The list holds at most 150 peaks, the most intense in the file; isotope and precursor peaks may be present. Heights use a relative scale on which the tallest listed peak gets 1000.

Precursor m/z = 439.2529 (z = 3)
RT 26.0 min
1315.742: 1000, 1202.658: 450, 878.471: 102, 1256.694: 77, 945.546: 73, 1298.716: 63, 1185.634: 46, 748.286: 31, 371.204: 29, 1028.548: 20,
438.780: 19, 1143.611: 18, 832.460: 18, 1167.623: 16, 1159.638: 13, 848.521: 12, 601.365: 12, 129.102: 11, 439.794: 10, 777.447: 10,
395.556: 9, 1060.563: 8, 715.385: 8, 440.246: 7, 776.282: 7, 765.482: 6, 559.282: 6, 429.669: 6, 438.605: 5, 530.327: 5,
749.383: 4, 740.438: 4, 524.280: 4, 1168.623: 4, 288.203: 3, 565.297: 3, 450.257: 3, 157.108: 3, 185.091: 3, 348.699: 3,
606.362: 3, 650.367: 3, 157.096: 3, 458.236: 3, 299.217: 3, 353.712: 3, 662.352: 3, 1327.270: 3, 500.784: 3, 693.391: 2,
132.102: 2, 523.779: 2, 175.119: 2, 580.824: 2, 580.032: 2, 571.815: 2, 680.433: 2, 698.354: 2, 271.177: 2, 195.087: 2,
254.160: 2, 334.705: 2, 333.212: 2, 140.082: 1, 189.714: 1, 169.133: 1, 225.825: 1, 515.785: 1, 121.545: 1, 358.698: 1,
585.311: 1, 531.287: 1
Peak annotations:
* 1315.742 = precursor
* 945.546 = y8
* 371.204 = b3
* 1028.548 = b9
* 1167.623 = b10-NH3
* 1159.638 = y10
* 601.365 = y5
* 1060.563 = y9
* 715.385 = b6
* 559.282 = b5
* 530.327 = y4
* 740.438 = y6-NH3
* 1168.623 = b10-NH3 iso1
* 288.203 = y2
* 450.257 = b8²⁺
* 458.236 = b4
* 132.102 = y1
* 571.815 = y10-NH3²⁺
* 698.354 = b6-NH3
* 271.177 = y2-NH3
* 531.287 = a5
Peptide candidates:
  RVDSTRAIERL, strong
Formula: C54H98N20O18; Error: +0.1 ppm; Matched intensity: 55%; Bond coverage: 10 of 10; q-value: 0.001; Neutral mass: 1314.737 Da

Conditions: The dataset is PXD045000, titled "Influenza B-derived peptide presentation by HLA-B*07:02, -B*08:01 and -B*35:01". Sample origin: Homo sapiens. The sample: strain: C1R.B*07:02; material: B-lymphoblastoid cells; genotype: transfected with HLA-B*07:02; treatment: uninfected; extract: HLA class I peptides immunopurified with W6/32 antibody; fraction: pool 3. A protease was not used on the sample before the peptides were measured. Instrument used: Q Exactive.